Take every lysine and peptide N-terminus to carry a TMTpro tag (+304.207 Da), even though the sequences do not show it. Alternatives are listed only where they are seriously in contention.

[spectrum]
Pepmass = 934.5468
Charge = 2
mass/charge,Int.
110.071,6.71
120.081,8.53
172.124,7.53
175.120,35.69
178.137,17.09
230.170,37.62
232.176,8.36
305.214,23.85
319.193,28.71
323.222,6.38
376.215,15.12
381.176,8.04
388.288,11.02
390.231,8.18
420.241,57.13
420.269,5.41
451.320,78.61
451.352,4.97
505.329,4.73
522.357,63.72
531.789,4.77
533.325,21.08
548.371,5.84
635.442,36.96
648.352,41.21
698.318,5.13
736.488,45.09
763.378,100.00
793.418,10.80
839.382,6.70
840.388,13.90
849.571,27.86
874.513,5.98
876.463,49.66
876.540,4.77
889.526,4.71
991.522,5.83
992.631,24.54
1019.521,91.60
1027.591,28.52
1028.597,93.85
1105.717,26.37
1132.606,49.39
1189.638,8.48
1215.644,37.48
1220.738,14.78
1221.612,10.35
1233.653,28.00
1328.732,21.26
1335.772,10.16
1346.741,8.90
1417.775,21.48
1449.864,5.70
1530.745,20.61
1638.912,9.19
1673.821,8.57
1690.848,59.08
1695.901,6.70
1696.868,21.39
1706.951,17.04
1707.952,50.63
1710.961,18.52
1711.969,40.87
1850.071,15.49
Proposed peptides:
1) DIDDLE(me)LTLAK | 90%
Modified residues: methylation on E6
Error: -0.5 ppm
Backbone bonds with an ion: 10 of 10
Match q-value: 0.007
Neutral mass: 1867.079 Da
Interpreted peaks: y1 451.32; y2 522.36; y3 635.44; y4 736.49; y5 849.57; y6 992.63; y7 1105.72; y8 1220.74; y9 1335.77; b1 420.24; b2 533.33; b3 648.35; b4 763.38; b5 876.46; b6 1019.52; b7 1132.61; b8 1233.65; b9 1346.74; b10 1417.78; b8-H2O 1215.64; b9-H2O 1328.73; a2 505.33; a6 991.52; tag ion 305.21

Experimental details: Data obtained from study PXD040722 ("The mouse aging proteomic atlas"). The sample derives from Mus musculus. Conditions of this sample: strain: C57BL/6J; genotype: wild type; mixed in run: ages 6, 15, 24 and 30 months. Protein cleavage by trypsin. The spectra were recorded on Orbitrap Fusion Lumos.